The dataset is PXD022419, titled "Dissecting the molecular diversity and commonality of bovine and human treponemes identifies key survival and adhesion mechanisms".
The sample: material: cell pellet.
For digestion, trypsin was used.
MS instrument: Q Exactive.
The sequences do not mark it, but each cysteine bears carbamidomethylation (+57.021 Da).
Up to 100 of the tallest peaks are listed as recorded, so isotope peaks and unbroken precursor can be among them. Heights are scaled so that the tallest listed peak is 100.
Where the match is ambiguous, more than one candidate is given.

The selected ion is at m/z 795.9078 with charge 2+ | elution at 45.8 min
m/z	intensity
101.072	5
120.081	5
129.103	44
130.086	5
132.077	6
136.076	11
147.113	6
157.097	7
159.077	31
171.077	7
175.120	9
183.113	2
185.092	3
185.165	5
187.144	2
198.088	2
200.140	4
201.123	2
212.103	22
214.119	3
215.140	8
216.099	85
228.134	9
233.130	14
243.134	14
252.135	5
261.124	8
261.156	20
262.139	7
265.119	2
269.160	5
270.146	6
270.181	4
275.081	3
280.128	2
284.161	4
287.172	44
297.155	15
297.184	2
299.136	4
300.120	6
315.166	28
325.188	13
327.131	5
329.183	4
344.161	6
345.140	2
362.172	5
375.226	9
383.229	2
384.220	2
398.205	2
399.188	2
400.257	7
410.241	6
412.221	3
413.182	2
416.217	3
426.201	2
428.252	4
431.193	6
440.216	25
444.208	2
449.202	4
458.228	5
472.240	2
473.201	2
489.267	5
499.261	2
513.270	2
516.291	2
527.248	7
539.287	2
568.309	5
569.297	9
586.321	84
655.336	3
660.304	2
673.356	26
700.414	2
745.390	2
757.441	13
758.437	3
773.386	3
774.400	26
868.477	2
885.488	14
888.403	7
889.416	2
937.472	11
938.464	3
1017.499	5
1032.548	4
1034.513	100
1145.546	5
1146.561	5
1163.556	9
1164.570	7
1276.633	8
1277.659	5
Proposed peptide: SAGVLEPYTSPNLDK
Match confidence: 0.99
Lower-ranked matches: n/a
Modified residues: none; Chemical formula: C70H111N17O25; Monoisotopic mass: 1589.7937 Da; Precursor error: +4.6 ppm; Explained intensity: 77%; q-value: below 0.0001; Measured neutral mass: 1589.801 Da
Peak identities: 1034.513 = y9, 216.099 = b3, 586.321 = y5, 129.103 = y1-H2O, 287.172 = a4, 159.077 = b2, 315.166 = b4, 673.356 = y6, 774.400 = y7, 440.216 = PNLD internal, 212.103 = PN internal, 297.155 = b4-H2O, 233.130 = PY-CO internal, 243.134 = LE internal, 325.188 = PNL internal, 136.076 = imm(Y), 937.472 = y8, 569.297 = y5-NH3, 1163.556 = y10, 228.134 = NL internal, 375.226 = y3, 1276.633 = y11, 261.124 = PY internal, 215.140 = LE-CO internal, 157.097 = GV internal, 400.257 = a5, 262.139 = y2, 344.161 = PYT-H2O internal, 410.241 = b5-H2O, 147.113 = y1, 1145.546 = y10-H2O, 568.309 = y5-H2O, 1017.499 = y9-NH3, 130.086 = y1-NH3, 362.172 = PYT internal, 489.267 = y4, 428.252 = b5, 449.202 = PYTS internal, 299.136 = SPN internal, 270.181 = GVL internal, 200.140 = NL-CO internal, 655.336 = y6-H2O, 185.092 = SP internal, 412.221 = SPNL internal, 198.088 = b3-H2O, 539.287 = b6-H2O, 472.240 = y4-NH3, 265.119 = YT internal, 660.304 = PYTSPN internal